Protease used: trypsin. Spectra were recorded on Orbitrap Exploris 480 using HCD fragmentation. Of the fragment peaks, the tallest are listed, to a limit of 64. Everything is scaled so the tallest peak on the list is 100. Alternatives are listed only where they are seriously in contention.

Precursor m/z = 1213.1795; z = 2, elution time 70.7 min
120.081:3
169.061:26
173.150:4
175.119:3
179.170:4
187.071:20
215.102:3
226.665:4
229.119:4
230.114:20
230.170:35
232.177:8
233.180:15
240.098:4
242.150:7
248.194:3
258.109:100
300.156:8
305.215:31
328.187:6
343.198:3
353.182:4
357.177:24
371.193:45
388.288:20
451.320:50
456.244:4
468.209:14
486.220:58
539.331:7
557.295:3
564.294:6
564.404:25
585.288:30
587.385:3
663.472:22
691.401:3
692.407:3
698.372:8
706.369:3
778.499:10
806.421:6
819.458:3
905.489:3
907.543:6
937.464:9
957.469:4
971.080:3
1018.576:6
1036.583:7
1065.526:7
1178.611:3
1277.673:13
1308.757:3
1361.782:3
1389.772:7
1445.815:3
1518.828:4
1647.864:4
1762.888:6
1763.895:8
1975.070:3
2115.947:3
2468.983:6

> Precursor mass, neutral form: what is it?
2424.344 Da. Working: subtract the proton mass 1.00728 from the m/z, then multiply by 2.

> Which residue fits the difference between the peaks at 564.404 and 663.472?
Here the gap is 99.068, a match for valine (V) with its residue mass of 99.068.

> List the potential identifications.
[Acetyl]-SGALDVLQMK[TMTpro]EEDVLK[TMTpro]
Est. probability: 0.99
Runners-up: none

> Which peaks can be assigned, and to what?
258.109,b3
486.220,b5
451.320,y1
371.193,b4
305.215,cleaved tag
585.288,b6
169.061,b2-18
564.404,y2
357.177,int(GALD)
663.472,y3
187.071,b2
230.114,a3
468.209,b5-18
778.499,y4
1763.895,b13 13C
300.156,int(ALD)
698.372,b7
1036.583,y6
242.150,int(LQ)
1389.772,b10
806.421,int(K[TMTpro]EED)
1018.576,y6-18
907.543,y5
328.187,int(LDV)
1762.888,b13
353.182,b4-18
456.244,int(DVLQ)
1647.864,b12
240.098,b3-18
229.119,int(LD)
1518.828,b11
957.469,b9
1361.782,a10
343.198,a4
557.295,a6
215.102,int(DV)
692.407,int(QMK[TMTpro])

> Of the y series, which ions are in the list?
y1, y2, y3, y4, y5 and y6.

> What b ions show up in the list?
b2, b3, b4, b5, b6, b7, b9, b10, b11, b12 and b13.

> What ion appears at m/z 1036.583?
The signal at m/z 1036.583 is annotated y6: the last 6 residues (EEDVLK), charge 1+.

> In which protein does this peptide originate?
Small ribosomal subunit protein uS2B (RPSA2, A0A8I5KQE6), residues 2 to 17; it is shared, with other genes numbering 1.